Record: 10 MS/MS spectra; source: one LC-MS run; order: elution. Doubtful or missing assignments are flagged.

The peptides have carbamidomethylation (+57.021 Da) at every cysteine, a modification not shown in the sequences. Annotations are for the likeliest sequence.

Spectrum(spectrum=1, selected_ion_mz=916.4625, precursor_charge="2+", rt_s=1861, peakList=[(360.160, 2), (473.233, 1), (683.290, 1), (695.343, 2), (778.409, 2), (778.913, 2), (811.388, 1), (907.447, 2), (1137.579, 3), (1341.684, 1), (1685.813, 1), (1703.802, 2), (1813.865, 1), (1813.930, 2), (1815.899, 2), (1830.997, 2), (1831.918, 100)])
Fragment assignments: 360.160: b3-H2O, 683.290: y5, 695.343: b6, 778.409: y13(2+), 778.913: y13(2+) 13C, 811.388: y6, 907.447: prec-H2O(2+), 1137.579: y9, 1341.684: y11, 1685.813: b14, 1831.918: prec
Suggested sequence: FETIGFPTKKDEEYK [90%]
Backbone bonds with an ion: 6 of 14
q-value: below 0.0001
From protein: Fe-S cluster assembly protein SufD (sufD, A0A3M7LH30)
Position in protein: 20-34

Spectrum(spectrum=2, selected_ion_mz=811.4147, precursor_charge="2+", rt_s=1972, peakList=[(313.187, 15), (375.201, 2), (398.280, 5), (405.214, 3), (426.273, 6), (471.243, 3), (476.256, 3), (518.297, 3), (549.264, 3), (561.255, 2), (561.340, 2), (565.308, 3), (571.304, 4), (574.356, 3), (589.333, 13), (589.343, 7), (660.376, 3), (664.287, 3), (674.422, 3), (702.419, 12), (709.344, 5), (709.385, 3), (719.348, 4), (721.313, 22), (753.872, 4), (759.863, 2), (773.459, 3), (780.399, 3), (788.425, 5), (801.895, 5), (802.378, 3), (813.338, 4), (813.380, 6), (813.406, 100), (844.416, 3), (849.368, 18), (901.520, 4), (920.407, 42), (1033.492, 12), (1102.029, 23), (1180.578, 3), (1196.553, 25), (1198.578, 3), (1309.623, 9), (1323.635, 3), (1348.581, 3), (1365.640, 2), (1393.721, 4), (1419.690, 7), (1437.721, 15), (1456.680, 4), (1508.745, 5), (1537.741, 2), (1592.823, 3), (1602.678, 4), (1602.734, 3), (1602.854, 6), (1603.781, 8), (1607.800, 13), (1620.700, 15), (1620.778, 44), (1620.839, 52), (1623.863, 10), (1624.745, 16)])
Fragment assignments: 313.187: b3, 375.201: y3, 398.280: a4, 405.214: internal QIY, 426.273: b4, 518.297: internal QIYI, 549.264: y5, 561.340: a5, 589.333: b5, 664.287: y6, 674.422: a6, 702.419: b6, 719.348: y13(2+), 721.313: y7, 773.459: b7, 849.368: y8, 901.520: b8, 920.407: y9, 1033.492: y10, 1196.553: y11, 1309.623: y12, 1419.690: y13-H2O, 1437.721: y13, 1508.745: y14
Suggested sequence: LAQIYIAQGDSSEAR [99%]
Backbone bonds with an ion: 11 of 14
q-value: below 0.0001
From protein: Outer membrane protein assembly factor BamD (bamD, A0A3M7L8W8)
Position in protein: 796-810

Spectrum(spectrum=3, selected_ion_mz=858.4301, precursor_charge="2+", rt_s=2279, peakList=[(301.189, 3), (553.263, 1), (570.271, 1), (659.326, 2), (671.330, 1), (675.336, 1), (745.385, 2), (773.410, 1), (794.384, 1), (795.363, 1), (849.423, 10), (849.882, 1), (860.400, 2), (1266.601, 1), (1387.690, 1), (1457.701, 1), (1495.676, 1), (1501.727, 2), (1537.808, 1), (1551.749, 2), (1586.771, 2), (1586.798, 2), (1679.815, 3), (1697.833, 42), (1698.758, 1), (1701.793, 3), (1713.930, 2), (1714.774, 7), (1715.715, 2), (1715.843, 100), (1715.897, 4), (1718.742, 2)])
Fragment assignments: 301.189: y3, 553.263: b12(2+), 794.384: y16(2+), 849.423: prec-H2O(2+), 1495.676: b15-NH3, 1551.749: b16-H2O, 1715.843: prec
Suggested sequence: KSGNLGDAAGFSFYPGK [60%]

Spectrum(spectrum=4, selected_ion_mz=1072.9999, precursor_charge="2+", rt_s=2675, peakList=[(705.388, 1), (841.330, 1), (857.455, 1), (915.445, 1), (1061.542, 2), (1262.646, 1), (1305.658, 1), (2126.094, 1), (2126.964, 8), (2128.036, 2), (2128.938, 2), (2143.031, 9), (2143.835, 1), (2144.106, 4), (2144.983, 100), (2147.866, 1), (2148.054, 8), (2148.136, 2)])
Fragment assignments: 705.388: y6, 841.330: b7, 915.445: y16(2+), 1061.542: y10, 2144.983: prec
Suggested sequence: EGENTFYGWGIDADLKDSK [60%]

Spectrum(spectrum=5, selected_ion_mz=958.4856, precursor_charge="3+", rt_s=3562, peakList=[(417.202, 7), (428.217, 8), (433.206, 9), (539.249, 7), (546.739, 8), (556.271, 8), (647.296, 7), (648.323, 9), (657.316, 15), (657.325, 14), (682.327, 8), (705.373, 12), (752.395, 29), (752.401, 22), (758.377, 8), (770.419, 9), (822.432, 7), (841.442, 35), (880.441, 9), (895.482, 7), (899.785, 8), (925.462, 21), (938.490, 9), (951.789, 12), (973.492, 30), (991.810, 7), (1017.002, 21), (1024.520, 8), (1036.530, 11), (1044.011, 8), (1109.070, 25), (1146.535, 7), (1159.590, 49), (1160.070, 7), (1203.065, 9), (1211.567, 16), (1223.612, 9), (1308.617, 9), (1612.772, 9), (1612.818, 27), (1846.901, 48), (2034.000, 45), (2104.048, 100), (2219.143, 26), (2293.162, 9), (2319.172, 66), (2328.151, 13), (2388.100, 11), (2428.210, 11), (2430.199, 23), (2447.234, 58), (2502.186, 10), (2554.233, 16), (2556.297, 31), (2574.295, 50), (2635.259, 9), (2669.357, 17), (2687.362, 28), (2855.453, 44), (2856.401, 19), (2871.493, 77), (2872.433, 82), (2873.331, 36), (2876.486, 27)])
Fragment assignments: 428.217: b4, 539.249: b5-NH3, 556.271: b5, 648.323: y6, 657.316: b6, 752.395: b7-H2O, 770.419: b7, 841.442: b8, 880.441: y16(2+), 973.492: y18(2+), 1017.002: y19(2+), 1044.011: y20-NH3(2+), 1109.070: y21(2+), 1159.590: y22(2+), 1223.612: y23(2+), 1612.818: y15, 1846.901: y17, 2104.048: y20, 2428.210: y23-H2O, 2556.297: y24-H2O, 2574.295: y24, 2669.357: y25-H2O, 2687.362: y25
Suggested sequence: DALQQTLASVSFSNPIAMTHLAETAEK [90%]
Backbone bonds with an ion: 12 of 26
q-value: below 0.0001
From protein: Uncharacterized protein (D1632_04940, A0A3M7LCN5)
Position in protein: 122-148

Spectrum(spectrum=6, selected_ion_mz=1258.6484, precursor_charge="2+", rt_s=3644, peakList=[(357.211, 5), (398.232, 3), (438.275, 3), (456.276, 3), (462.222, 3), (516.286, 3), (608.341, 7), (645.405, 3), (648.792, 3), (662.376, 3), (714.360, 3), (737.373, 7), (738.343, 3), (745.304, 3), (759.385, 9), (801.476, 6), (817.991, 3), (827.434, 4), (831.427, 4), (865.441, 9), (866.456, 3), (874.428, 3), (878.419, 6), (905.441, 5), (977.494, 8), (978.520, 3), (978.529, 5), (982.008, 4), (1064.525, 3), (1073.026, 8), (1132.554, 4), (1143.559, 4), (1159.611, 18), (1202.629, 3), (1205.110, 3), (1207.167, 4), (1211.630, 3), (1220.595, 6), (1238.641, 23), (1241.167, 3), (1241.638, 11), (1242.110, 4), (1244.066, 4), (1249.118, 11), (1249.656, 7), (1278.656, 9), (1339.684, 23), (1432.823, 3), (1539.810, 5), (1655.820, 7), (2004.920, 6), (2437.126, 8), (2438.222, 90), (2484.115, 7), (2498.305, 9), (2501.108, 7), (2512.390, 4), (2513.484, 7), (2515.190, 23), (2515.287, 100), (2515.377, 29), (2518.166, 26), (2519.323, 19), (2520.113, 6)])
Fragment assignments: 357.211: b4, 438.275: b5-H2O, 456.276: b5, 608.341: y5, 737.373: y6, 759.385: b8, 865.441: y8, 977.494: b10, 978.529: y9, 1064.525: b11, 1159.611: b12-H2O, 1238.641: y11, 1249.656: prec-H2O(2+), 1278.656: b13, 1339.684: y12, 1539.810: y14
Suggested sequence: TAALVSTDFASITPYLGAELGYQK [90%]
Backbone bonds with an ion: 11 of 23
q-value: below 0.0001
From protein: PorV/PorQ family protein (D1631_04900, A0A3M7LFF3)
Position in protein: 265-288

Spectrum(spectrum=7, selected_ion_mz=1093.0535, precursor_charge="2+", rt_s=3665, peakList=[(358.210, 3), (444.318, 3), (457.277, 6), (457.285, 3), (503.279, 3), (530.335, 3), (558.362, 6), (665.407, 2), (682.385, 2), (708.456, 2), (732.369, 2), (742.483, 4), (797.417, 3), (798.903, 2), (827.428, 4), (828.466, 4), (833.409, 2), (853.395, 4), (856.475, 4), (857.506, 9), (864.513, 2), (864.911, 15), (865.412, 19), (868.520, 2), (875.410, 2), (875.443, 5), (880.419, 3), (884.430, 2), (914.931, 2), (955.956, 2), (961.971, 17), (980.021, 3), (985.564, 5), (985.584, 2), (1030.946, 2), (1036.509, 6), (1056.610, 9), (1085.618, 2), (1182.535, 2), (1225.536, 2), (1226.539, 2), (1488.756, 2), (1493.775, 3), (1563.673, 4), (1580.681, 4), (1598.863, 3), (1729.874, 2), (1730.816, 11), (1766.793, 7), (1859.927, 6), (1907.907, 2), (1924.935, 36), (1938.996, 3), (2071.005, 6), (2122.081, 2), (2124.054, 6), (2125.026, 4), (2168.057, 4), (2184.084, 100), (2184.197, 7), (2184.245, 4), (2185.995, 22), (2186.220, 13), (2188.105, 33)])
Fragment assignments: 358.210: b3, 457.277: b4, 682.385: b7, 853.395: y7, 864.911: y15(2+), 865.412: y15(2+) 13C, 1036.509: y18(2+), 1907.907: y17-NH3, 1924.935: y17
Suggested sequence: LFPVPGAFELNFASM(+15.99)QLCK [90%]
Backbone bonds with an ion: 6 of 18
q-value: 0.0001
From protein: 6,7-dimethyl-8-ribityllumazine synthase (ribH, A0A3M7LFM8)
Position in protein: 57-75
Further peaks fit a co-eluting peptide: YIGAIDNNYDNPNDVSEYYAQDALNALIK, charge 3, m/z 1092.85; its peaks: 444.318: y4, 558.362: y5, 742.483: y7, 857.506: y8, 985.564: y9, 1056.610: y10

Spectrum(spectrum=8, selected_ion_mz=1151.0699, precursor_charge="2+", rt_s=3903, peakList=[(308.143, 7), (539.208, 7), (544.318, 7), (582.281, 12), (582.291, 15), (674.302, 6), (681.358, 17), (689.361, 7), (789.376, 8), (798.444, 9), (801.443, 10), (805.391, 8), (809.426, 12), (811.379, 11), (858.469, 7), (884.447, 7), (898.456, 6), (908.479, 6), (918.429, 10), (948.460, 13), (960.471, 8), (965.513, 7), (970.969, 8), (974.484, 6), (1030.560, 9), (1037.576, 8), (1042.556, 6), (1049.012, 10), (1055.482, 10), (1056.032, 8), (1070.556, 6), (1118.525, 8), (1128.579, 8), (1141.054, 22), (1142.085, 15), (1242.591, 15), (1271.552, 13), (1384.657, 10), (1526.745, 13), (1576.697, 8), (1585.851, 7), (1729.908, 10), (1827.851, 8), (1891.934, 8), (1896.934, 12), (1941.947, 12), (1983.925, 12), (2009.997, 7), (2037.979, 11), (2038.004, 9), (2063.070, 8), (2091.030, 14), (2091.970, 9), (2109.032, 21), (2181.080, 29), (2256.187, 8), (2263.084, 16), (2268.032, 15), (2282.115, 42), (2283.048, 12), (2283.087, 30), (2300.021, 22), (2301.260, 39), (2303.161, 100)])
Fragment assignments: 582.291: y5, 681.358: y6, 689.361: b7, 809.426: y7, 1030.560: b10, 1049.012: y19(2+), 1271.552: y11, 1384.657: y12, 1827.851: y16, 1983.925: y18
Suggested sequence: GFLGVQSLDLSDEMQVSAYNK [90%]
Backbone bonds with an ion: 9 of 20
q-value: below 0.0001

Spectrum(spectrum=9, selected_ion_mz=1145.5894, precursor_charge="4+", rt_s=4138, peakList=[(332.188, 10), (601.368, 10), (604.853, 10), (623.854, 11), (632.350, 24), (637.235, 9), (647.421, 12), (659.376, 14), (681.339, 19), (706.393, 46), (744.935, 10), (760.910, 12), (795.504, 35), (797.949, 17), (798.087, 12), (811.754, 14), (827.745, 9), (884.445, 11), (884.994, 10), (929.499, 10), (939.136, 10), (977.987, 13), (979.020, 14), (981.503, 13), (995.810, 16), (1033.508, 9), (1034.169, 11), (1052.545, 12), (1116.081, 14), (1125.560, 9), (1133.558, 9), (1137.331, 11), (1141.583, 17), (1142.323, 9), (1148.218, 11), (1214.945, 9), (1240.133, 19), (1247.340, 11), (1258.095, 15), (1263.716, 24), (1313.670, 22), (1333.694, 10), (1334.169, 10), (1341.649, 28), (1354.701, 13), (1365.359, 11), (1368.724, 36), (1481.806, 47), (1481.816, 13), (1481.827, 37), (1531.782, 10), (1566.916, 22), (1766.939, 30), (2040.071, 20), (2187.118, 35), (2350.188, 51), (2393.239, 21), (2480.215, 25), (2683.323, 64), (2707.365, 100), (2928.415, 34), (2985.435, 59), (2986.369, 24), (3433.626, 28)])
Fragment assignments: 601.368: y5, 632.350: b12(2+), 797.949: b15(2+), 995.810: y25(3+), 1033.508: y26(3+), 1263.716: b12, 1341.649: y22(2+), 1481.816: b14, 1766.939: b17, 2040.071: y17, 2187.118: y18, 2350.188: y19, 2393.239: b22, 2928.415: y24, 2985.435: y25
Suggested sequence: IFLIHVAPSDIGFAIGDMGFQYFPEVEENEIKEELVQLNK [90%]
Backbone bonds with an ion: 10 of 39
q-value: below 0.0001
From protein: Universal stress protein (D1631_06510, A0A3M7L8Y3)
Position in protein: 32-71

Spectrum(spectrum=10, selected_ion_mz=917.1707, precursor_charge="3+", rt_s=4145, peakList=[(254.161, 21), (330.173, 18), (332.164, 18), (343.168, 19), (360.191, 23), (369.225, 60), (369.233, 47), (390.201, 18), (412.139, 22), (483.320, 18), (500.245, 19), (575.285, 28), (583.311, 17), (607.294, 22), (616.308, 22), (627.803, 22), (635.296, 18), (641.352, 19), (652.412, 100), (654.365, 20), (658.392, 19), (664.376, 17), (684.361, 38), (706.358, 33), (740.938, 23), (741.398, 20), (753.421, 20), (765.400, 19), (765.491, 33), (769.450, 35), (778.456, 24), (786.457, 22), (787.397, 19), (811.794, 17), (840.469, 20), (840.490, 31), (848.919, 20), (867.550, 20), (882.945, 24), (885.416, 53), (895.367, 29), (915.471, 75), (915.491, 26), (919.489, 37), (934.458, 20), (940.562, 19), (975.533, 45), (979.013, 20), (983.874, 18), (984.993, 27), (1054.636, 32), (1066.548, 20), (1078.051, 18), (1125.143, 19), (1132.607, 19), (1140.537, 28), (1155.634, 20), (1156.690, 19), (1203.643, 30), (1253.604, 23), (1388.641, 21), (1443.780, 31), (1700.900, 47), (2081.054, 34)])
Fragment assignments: 254.161: y2-H2O, 369.225: y3, 652.412: y6, 765.491: y7, 885.416: b9, 1054.636: y10, 1140.537: b12, 1253.604: b13, 2081.054: b21-NH3
Suggested sequence: IGMGINSPDPSAILDLTSTTLGLLPPR [90%]
Backbone bonds with an ion: 7 of 26
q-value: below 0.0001
From protein: Fibrobacter succinogenes major paralogous domain-containing protein (D1632_06130, A0A3M7LB12)
Position in protein: 143-169

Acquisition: Species of origin: Chryseobacterium nematophagum. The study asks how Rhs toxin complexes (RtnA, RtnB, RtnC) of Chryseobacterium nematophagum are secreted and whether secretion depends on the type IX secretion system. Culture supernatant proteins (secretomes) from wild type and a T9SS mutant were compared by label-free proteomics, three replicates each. Recorded for this sample: material: culture supernatant (secreted proteins); time: overnight culture; extract: TCA precipitation. Proteolysis was carried out with trypsin. The instrument in this experiment was timsTOF HT.